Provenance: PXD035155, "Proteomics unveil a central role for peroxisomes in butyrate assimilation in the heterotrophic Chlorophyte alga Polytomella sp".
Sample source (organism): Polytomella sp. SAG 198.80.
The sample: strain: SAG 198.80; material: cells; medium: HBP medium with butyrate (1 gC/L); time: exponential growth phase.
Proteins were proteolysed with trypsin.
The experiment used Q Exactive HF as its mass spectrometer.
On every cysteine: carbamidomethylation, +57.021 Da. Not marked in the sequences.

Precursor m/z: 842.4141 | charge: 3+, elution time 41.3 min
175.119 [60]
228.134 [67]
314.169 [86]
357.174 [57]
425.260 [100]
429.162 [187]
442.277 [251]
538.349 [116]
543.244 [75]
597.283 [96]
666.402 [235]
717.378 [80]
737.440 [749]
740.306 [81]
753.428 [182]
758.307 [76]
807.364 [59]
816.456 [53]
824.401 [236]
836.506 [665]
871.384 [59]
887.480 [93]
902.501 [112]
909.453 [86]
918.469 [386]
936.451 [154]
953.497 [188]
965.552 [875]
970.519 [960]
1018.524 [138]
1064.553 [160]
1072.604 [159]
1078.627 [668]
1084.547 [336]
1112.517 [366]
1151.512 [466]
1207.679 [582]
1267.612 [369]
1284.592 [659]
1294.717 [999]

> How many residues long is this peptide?
Peptide length = 22 residues.

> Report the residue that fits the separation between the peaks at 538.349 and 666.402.
Taking the difference yields 128.053, in agreement with glutamine (Q), residue mass 128.059.

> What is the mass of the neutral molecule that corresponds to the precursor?
2524.220 Da [(m/z − 1.00728) × 3].

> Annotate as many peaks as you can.
175.119	y1
425.260	y3
538.349	y4
666.402	y5
737.440	y6
836.506	y7
965.552	y8
1078.627	y9
1207.679	y10
1294.717	y11
918.469	y16 2+
228.134	b2
357.174	b3
543.244	b5
429.162	int(PTDD)

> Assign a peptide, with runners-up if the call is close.
LNEADM[Oxidation]PTDDLSELEVAQLHLR
P(correct): 0.99